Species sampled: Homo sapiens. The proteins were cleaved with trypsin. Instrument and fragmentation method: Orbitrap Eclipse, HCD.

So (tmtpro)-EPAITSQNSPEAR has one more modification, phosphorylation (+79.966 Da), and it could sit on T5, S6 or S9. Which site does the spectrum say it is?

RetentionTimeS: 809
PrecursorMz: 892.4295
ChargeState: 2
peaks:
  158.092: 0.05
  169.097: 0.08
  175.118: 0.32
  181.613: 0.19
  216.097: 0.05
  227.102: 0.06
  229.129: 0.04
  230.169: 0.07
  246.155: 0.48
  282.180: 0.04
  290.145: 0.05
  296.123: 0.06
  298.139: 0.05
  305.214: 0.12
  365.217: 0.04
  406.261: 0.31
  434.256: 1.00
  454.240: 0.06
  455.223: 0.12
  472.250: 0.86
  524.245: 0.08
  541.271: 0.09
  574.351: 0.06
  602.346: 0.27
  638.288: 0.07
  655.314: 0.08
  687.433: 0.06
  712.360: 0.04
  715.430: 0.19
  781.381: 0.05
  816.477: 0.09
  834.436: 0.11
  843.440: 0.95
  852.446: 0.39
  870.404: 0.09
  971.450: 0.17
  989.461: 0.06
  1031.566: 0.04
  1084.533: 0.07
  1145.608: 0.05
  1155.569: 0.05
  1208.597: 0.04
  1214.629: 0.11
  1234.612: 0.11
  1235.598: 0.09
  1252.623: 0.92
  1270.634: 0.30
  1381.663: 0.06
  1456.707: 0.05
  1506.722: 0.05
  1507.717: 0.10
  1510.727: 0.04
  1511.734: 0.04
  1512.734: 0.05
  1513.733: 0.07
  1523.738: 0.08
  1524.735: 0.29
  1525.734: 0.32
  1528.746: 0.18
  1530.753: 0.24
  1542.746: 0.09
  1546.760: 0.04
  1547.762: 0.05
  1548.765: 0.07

Result: site S9, (tmtpro)-EPAITSQNS(ph)PEAR. Supporting ion data: b7 at 1031.566 and b8 at 1145.608. Fit: S9, not S6. A modification at S9 accounts for b5 at 816.477, b7 at 1031.566 and b8 at 1145.608, whereas one at T5 does not.

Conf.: confident
Explained peaks:
175.12,y1 +R
246.16,y2 +A
472.25,y4 +PE
434.26,b1 +(tmtpro)-E
602.35,b3 +PA
715.43,b4 +I
816.48,b5 +T
1031.57,b7 +SQ
1145.61,b8 +N
158.09,y1-NH3
229.13,y2-NH3
454.24,y4-H2O
455.22,y4-NH3
541.27,y5-H3PO4
655.31,y6-H3PO4
870.40,y8-H3PO4
971.45,y9-H3PO4
1084.53,y10-H3PO4
1155.57,y11-H3PO4
1252.62,y12-H3PO4
1214.63,b9-H3PO4
406.26,a1
574.35,a3
687.43,a4
843.44,p-H3PO4++
169.10,internal PA
216.10,internal SQ
227.10,internal PE
282.18,internal PAI
298.14,internal PEA
305.21,intact tag